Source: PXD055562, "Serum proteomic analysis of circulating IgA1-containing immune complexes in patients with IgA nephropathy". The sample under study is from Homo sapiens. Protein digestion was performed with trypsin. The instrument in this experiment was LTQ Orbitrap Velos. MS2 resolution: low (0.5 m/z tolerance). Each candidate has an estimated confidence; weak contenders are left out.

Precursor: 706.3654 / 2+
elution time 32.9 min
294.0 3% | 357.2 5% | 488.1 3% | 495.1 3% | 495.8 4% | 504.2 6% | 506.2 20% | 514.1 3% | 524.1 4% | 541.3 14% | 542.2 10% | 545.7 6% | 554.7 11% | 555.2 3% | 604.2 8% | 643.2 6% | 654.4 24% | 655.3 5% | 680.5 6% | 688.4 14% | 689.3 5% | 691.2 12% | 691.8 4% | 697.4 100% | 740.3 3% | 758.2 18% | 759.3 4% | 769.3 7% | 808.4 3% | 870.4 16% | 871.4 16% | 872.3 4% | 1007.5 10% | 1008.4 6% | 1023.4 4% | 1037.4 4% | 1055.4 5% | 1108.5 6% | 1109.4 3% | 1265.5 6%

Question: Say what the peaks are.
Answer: 357.2: y3+; 495.1: y9-H2O++; 504.2: y9++; 514.1: a5+; 524.1: b5-H2O+; 541.3: y5+; 542.2: b5+; 545.7: y10-H2O++; 554.7: y10++; 604.2: y11++; 643.2: b6+; 654.4: y6+; 655.3: y6+ iso1; 697.4: precursor-H2O++; 740.3: b7-H2O+; 758.2: b7+; 759.3: b7+ iso1; 769.3: y7+; 870.4: y8+; 871.4: b8+; 872.3: b8+ iso1; 1007.5: y9+; 1008.4: y9+ iso1; 1037.4: b10-H2O+; 1055.4: b10+; 1108.5: y10+; 1109.4: y10+ iso1; 1265.5: b12+

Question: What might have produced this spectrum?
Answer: CTVTHTDLPSPLK (confidence 0.99)

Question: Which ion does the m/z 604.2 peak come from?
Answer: Identity of m/z 604.2: y11++ - the last 11 residues (VTHTDLPSPLK), charge 2+.

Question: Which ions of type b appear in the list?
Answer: b5, b6, b7, b8, b10 and b12.